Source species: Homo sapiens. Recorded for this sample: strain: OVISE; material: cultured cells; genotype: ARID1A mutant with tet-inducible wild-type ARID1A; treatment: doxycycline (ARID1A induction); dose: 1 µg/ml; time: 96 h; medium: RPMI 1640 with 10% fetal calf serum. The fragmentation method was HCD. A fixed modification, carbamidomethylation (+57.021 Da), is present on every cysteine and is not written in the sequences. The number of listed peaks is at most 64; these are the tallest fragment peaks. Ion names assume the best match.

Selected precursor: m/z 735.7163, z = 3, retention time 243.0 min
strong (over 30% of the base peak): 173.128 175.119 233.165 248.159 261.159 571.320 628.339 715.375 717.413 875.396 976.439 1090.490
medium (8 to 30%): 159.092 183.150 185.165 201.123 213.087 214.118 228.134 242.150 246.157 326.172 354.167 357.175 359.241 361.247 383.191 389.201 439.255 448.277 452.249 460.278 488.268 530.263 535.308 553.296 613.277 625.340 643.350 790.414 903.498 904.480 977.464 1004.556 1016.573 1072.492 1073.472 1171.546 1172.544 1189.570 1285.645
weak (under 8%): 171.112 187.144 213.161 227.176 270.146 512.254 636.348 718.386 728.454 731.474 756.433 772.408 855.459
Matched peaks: 233.165 a2+ | 715.375 y7+ | 875.396 y8+ | 261.159 b2+ | 1090.490 y10+ | 628.339 y6+ | 571.320 y5+ | 175.119 y1+ | 976.439 y9+ | 359.241 y3+ | 1189.570 y11+ | 903.498 b8+ | 1172.544 y11-NH3+ | 1073.472 y10-NH3+ | 326.172 int(PLD) | 213.087 int(PD) | 246.157 y2+ | 439.255 int(PLDL) | 1171.546 y11-H2O+ | 214.118 int(VN) | 1016.573 b9+ | 790.414 b7+ | 383.191 int(GPLD) | 1072.492 y10-H2O+ | 185.165 int(IV-CO) | 213.161 int(IV) | 772.408 b7-H2O+ | 227.176 int(LI)
Assignment: FLFGPLDLIVNTCSGPDIAR
P(correct): 99%
Could also be: nothing close
Modified residues: only the fixed ones; Monoisotopic mass: 2204.1300 Da; Precursor error: -1.3 ppm; Bond coverage: 13 of 19; Protein match: Epidermal growth factor receptor kinase substrate 8-like protein 2 (EPS8L2, Q9H6S3); Position in protein: 346-365; Organism: Homo sapiens; Residues whose order the peaks leave open: F1-L2, F3-D7, P16-D17